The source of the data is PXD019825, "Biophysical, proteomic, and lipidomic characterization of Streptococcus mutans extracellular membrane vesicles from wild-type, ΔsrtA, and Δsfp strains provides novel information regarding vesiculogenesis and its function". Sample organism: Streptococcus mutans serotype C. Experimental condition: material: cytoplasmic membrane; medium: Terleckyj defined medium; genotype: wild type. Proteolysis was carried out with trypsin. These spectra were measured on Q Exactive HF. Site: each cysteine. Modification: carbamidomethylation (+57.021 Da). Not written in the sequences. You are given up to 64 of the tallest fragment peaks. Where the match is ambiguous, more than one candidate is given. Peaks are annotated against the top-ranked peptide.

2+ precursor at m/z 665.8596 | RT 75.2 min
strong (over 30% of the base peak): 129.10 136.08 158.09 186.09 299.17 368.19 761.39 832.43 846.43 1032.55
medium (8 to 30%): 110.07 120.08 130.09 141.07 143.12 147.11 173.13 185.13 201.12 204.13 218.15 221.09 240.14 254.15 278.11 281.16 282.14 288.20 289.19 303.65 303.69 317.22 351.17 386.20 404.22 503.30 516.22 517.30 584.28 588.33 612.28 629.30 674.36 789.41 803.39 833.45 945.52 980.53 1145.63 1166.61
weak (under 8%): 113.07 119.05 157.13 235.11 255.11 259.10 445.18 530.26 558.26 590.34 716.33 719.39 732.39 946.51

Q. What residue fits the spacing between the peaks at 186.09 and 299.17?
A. The two peaks differ by 113.08; this matches leucine or isoleucine (L/I), residue mass 113.08.

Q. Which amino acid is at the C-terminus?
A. Residue: lysine (K).

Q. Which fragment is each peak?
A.
y1-H2O	129.10
y1-NH3	130.09
y1	147.11
int AI-CO	157.13
a2	158.09
int IS-CO	173.13
int AI	185.13
b2	186.09
int IS	201.12
y2	204.13
int SGN	259.10
b3-H2O	281.16
b3-NH3	282.14
b3	299.17
y3	317.22
b4-H2O	368.19
b4	386.20
int SGNW	445.18
y4	503.30
y6	674.36
y7	761.39
y8	832.43
y9	945.52
y10	1032.55
y11	1145.63

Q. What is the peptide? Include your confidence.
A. NAISIASGNWLGK
Confidence in the match: 99%
Close rivals: n/a